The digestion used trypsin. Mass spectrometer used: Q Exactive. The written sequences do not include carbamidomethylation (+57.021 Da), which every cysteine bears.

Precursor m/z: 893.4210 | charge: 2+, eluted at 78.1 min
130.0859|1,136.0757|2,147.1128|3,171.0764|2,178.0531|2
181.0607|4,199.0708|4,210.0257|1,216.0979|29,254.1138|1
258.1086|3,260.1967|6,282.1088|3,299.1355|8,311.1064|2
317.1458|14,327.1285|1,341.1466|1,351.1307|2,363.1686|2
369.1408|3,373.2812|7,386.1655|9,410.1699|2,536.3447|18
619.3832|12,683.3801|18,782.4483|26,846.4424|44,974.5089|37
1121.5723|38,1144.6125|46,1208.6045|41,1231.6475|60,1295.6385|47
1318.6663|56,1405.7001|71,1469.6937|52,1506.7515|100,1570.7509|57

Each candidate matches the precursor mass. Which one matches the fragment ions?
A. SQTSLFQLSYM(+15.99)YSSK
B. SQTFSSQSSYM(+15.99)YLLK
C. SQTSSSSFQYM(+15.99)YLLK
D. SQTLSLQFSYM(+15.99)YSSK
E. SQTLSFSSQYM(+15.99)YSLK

It's C: SQTSSSSFQYM(+15.99)YLLK.

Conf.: almost certain
Peak labels:
130.0859  y1-NH3
136.0757  Imm-Y
147.1128  y1
199.0708  b2-NH3
216.0979  b2
260.1967  y2
299.1355  b3-H2O
311.1064  internal YM(+15.99)
317.1458  b3
363.1686  internal SFQ
373.2812  y3
386.1655  b4-H2O
536.3447  y4
619.3832  y5-CH4SO
683.3801  y5
782.4483  y6-CH4SO
846.4424  y6
974.5089  y7
1121.5723  y8
1208.6045  y9
1295.6385  y10
1318.6663  y11-CH4SO
1405.7001  y12-CH4SO
1469.6937  y12
1506.7515  y13-CH4SO
1570.7509  y13